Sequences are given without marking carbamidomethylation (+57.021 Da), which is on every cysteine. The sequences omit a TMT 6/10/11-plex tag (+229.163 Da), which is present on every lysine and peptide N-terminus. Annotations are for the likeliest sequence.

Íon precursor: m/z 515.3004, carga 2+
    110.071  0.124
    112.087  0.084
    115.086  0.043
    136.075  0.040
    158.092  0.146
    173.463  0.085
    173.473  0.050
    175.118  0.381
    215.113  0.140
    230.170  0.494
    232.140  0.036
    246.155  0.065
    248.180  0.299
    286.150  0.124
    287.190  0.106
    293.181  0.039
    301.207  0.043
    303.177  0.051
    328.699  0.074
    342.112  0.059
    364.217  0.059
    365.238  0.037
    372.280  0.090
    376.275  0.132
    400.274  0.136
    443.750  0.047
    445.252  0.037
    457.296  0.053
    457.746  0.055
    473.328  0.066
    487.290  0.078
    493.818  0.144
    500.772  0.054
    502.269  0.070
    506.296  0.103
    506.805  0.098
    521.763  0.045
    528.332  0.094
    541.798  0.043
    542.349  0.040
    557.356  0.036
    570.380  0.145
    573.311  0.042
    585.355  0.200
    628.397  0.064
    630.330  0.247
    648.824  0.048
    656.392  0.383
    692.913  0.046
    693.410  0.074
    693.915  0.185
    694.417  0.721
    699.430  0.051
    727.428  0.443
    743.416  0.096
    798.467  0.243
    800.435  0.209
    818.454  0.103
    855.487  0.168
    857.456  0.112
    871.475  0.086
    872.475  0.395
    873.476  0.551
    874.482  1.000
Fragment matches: whole tag = 230.17, b7 = 727.43, b6 = 656.39, y1 = 175.12, y8 = 630.33, b8 = 798.47, b5 = 585.36, b9 = 855.49, y1-NH3 = 158.09, y2-NH3 = 215.11, b2 = 400.27, y3-NH3 = 286.15, b1 = 287.19, parent-H2O 2+ = 506.30, y9 = 743.42, b4 = 528.33, a2 = 372.28, imm(R-NH3) = 112.09, y6 = 502.27, a6 = 628.40, b3 = 457.30, y3 = 303.18, a7 = 699.43, y7 = 573.31, y5 = 445.25, a5 = 557.36, y2 = 232.14
Likeliest peptide: GLGAGAAAGR
Confidence: 99%
Modified residues: only the fixed ones | Formula: C40[13C]4H77N14[15N]O13 | Calculated monoisotopic mass: 1028.5930 Da | Matched intensity: 43% | Backbone bonds with an ion: 9 of 9 | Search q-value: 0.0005 | Protein's organism: Chaetomium thermophilum | Residues the ladder does not order: none

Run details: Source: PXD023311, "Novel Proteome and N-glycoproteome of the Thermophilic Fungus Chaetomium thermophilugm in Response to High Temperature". Sample from Thermochaetoides thermophila. Protease for the digest: trypsin. Peptides were fragmented with HCD and the spectra were recorded on Q Exactive Plus.